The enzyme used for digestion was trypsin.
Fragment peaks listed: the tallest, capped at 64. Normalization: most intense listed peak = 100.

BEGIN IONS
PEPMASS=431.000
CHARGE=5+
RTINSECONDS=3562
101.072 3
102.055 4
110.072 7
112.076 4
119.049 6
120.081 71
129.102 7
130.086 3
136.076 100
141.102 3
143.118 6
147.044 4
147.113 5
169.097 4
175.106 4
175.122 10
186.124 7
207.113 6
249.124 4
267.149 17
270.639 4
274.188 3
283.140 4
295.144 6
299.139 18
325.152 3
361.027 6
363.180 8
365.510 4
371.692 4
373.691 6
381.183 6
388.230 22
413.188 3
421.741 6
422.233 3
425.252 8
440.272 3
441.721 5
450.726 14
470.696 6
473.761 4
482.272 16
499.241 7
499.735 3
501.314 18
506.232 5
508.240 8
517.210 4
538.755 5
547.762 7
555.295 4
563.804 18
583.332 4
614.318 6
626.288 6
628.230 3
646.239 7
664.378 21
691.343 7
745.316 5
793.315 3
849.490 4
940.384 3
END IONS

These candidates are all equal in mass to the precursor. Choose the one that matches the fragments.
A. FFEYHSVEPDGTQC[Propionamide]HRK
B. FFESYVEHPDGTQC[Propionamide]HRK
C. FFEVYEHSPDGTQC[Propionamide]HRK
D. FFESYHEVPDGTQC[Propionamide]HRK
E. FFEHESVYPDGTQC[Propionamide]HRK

Answer: D (FFESYHEVPDGTQC[Propionamide]HRK). Matching the b and y ions to the spectrum gives 7 for A, 7 for B, 7 for C, 9 for D and 7 for E.

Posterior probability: 0.90
Peak identities: immonium Q (101.07), immonium E (102.06), immonium H (110.07), immonium F (120.08), y1-18 (129.10), y1-17 (130.09), immonium Y (136.08), y1 (147.11), a2 (267.15), b2 (295.14), y5-17^2 (363.18), y5^2 (371.69), y3 (440.27), y7-18^2 (441.72), y7^2 (450.73), b7^2 (470.70), y8^2 (508.24), y9-18^2 (547.76), y4 (614.32), b7 (940.38)